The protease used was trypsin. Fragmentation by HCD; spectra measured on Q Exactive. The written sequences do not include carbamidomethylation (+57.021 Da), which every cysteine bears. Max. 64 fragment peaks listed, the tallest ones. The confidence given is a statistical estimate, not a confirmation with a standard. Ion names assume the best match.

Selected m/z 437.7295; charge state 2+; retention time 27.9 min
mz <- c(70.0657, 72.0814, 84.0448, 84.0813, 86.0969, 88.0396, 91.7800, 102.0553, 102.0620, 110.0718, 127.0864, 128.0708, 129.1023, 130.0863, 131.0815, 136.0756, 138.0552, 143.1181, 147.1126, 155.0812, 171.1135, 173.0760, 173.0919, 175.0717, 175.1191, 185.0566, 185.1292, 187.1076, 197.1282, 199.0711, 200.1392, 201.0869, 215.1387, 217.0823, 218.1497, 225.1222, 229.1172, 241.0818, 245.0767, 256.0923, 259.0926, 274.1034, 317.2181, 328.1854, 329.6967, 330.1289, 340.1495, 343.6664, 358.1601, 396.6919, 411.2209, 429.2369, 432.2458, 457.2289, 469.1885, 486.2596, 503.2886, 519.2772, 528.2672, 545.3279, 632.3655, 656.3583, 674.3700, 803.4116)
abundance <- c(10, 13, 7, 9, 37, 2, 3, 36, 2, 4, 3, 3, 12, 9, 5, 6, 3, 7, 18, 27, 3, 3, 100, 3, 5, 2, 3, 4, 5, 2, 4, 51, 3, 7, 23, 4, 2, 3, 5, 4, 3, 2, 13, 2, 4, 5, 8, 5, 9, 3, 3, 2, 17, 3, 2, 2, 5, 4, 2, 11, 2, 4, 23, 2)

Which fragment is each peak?
m/z 72.0814: immonium V
m/z 84.0448: immonium E-H2O
m/z 84.0813: immonium K-NH3
m/z 86.0969: immonium L/I
m/z 88.0396: immonium D
m/z 102.0553: immonium E
m/z 129.1023: y1-H2O
m/z 130.0863: y1-NH3
m/z 143.1181: int VA-CO
m/z 147.1126: y1
m/z 171.1135: int VA
m/z 173.0919: a2
m/z 200.1392: y2-H2O
m/z 201.0869: b2
m/z 218.1497: y2
m/z 229.1172: int ID
m/z 241.0818: int EE-H2O
m/z 259.0926: int EE
m/z 317.2181: y3
m/z 328.1854: int IDV
m/z 330.1289: b3
m/z 340.1495: int EID-H2O
m/z 358.1601: int EID
m/z 432.2458: y4
m/z 457.2289: int EIDV
m/z 545.3279: y5
m/z 656.3583: y6-H2O
m/z 674.3700: y6
m/z 803.4116: y7

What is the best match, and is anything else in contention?
AEEIDVAK
Est. probability: 99%